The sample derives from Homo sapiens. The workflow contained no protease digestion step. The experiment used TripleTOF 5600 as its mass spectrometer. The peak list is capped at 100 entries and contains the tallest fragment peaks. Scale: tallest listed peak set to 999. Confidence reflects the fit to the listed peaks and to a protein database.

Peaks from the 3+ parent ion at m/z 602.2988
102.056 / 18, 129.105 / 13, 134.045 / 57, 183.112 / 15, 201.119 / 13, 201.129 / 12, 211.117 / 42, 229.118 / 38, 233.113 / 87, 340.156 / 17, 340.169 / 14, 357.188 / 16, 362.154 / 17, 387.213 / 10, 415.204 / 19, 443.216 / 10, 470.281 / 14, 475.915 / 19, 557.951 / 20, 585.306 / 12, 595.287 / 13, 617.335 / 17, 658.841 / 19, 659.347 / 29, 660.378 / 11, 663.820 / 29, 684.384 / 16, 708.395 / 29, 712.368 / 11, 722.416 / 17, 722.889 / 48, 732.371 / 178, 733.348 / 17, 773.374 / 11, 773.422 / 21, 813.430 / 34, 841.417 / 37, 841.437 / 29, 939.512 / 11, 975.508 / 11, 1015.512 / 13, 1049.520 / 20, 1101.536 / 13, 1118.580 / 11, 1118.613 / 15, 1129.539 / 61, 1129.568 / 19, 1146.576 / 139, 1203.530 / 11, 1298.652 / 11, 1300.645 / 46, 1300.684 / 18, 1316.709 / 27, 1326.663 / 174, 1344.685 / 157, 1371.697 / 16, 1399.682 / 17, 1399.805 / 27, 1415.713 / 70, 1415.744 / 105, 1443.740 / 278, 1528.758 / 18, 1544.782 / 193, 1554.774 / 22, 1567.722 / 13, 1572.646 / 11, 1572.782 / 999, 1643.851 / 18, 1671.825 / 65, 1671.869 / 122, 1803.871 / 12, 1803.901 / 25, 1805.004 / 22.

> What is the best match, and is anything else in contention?
AREIFDSRGNPTVEVD (0.99)

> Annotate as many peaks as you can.
102.056 Imm-E, 134.045 y1, 211.117 b2-17, 229.118 int. VE, 233.113 y2, 340.156 b3-17, 357.188 b3, 362.154 y3, 415.204 int. SRGN, 443.216 y4-18, 470.281 b4, 617.335 b5, 663.820 b12-18(2+), 732.371 b6, 773.374 y7, 975.508 b8, 1015.512 b9-17, 1118.580 a10, 1129.539 b10-17, 1146.576 b10, 1326.663 b12-18, 1344.685 b12, 1415.744 a13, 1443.740 b13, 1544.782 a14, 1554.774 b14-18, 1572.782 b14, 1643.851 a15, 1671.825 b15

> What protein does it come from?
Alpha-enolase (ENO1, P06733), residues 8 to 23.

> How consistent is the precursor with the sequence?
-0.3 ppm, based on a calculated m/z of 602.2990.